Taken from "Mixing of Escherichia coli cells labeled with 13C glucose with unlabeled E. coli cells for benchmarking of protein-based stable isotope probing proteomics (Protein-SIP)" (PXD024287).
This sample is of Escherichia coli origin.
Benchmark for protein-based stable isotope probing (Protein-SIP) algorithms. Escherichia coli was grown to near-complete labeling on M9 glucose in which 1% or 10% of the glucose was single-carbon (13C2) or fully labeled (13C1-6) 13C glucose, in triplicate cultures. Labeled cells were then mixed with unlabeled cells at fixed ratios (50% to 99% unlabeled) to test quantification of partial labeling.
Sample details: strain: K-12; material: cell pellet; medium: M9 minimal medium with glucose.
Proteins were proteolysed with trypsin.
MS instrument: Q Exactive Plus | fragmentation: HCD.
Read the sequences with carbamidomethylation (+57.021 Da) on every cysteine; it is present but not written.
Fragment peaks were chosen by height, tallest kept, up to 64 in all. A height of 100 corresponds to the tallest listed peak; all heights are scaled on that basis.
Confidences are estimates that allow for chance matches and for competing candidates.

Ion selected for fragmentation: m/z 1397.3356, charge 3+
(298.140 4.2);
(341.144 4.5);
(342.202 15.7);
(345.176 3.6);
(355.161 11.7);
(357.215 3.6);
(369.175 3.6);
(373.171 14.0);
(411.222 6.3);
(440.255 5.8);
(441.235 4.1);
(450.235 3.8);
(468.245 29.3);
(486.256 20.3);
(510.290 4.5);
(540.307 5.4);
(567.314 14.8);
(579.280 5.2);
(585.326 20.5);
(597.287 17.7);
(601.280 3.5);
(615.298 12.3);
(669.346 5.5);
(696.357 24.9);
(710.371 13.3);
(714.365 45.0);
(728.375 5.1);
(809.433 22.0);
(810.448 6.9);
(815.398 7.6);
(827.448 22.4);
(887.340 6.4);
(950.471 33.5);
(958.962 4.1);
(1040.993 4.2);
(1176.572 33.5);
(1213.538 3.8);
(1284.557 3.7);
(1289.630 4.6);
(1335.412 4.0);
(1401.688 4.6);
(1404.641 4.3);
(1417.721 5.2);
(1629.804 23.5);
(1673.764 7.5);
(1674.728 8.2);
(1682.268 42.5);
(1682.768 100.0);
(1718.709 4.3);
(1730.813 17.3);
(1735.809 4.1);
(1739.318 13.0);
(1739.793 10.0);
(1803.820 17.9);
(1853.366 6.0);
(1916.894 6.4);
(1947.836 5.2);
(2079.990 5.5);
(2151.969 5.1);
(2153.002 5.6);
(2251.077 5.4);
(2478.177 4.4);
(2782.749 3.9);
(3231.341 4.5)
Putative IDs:
#1 GSVELVEIPTNDETNDNIVAYWTPDQLPEPGKEMNFK (probable, 90%)
Chemical formula: C185H281N45O64S
Calculated mass: 4188.9838 Da
Precursor error: +0.3 ppm
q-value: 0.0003
Protein: Glucans biosynthesis protein G (mdoG, P67556)
Protein positions: 346-382
Measured neutral mass: 4188.985 Da
Peak labels:
(298.140 4.2) [unknown];
(341.144 4.5) [int(PDQ)];
(342.202 15.7) [int(VEL)];
(345.176 3.6) [a4];
(355.161 11.7) [b4-H2O];
(357.215 3.6) [unknown];
(369.175 3.6) [unknown];
(373.171 14.0) [b4];
(411.222 6.3) [unknown];
(440.255 5.8) [unknown];
(441.235 4.1) [int(EIPT)];
(450.235 3.8) [unknown];
(468.245 29.3) [b5-H2O];
(486.256 20.3) [b5];
(510.290 4.5) [unknown];
(540.307 5.4) [unknown];
(567.314 14.8) [b6-H2O];
(579.280 5.2) [unknown];
(585.326 20.5) [b6];
(597.287 17.7) [unknown];
(601.280 3.5) [unknown];
(615.298 12.3) [unknown];
(669.346 5.5) [unknown];
(696.357 24.9) [b7-H2O];
(710.371 13.3) [unknown];
(714.365 45.0) [b7];
(728.375 5.1) [unknown];
(809.433 22.0) [b8-H2O];
(810.448 6.9) [unknown];
(815.398 7.6) [y14 2+];
(827.448 22.4) [b8];
(887.340 6.4) [unknown];
(950.471 33.5) [y8];
(958.962 4.1) [y16 2+];
(1040.993 4.2) [unknown];
(1176.572 33.5) [y10];
(1213.538 3.8) [unknown];
(1284.557 3.7) [unknown];
(1289.630 4.6) [y11];
(1335.412 4.0) [unknown];
(1401.688 4.6) [unknown];
(1404.641 4.3) [unknown];
(1417.721 5.2) [y12];
(1629.804 23.5) [y14];
(1673.764 7.5) [y29-NH3 2+];
(1674.728 8.2) [unknown];
(1682.268 42.5) [y29 2+];
(1682.768 100.0) [y29 2+ isotope];
(1718.709 4.3) [unknown];
(1730.813 17.3) [y15];
(1735.809 4.1) [unknown];
(1739.318 13.0) [unknown];
(1739.793 10.0) [unknown];
(1803.820 17.9) [unknown];
(1853.366 6.0) [unknown];
(1916.894 6.4) [y16];
(1947.836 5.2) [unknown];
(2079.990 5.5) [y17];
(2151.969 5.1) [unknown];
(2153.002 5.6) [unknown];
(2251.077 5.4) [unknown];
(2478.177 4.4) [unknown];
(2782.749 3.9) [unknown];
(3231.341 4.5) [unknown]